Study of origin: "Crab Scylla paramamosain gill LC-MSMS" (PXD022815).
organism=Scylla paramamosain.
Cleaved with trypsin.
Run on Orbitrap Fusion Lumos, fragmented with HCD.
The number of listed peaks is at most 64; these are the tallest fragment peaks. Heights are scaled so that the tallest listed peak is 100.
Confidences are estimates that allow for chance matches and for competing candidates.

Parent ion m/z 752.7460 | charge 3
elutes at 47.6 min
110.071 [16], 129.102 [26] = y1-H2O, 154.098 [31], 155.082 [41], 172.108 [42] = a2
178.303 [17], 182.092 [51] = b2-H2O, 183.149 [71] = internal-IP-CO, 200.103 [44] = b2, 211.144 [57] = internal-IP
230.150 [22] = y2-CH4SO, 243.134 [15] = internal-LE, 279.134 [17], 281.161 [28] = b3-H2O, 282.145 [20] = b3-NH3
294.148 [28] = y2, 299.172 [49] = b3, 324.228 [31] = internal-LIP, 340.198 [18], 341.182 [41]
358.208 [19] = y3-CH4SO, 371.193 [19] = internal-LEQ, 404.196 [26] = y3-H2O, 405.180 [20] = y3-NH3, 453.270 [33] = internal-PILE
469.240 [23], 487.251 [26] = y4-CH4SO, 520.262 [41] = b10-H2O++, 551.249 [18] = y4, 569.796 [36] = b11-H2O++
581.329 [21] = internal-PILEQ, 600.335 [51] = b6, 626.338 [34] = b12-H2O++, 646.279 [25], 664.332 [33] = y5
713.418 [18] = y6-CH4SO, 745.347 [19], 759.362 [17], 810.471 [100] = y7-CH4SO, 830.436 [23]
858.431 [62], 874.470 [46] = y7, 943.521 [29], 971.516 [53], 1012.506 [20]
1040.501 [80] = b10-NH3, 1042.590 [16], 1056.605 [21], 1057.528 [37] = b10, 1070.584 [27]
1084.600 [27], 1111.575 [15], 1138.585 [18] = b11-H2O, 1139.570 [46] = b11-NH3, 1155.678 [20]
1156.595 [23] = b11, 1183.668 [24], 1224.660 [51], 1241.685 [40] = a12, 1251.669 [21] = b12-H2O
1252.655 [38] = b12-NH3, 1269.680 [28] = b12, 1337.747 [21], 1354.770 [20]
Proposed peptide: QAVITSGRDEVLIPILEQM(+15.99)K (almost certain, 99%)
PTMs: oxidation on M19; Calculated monoisotopic mass: 2255.2195 Da; Mass error: -1.5 ppm; Intensity explained: 66%; Bonds covered: 10 of 19; Observed mass: 2255.216 Da; Order not shown by the fragments: Q1-A2, I4-S6, G7-E10, P14-I15, E17-Q18, M19-K20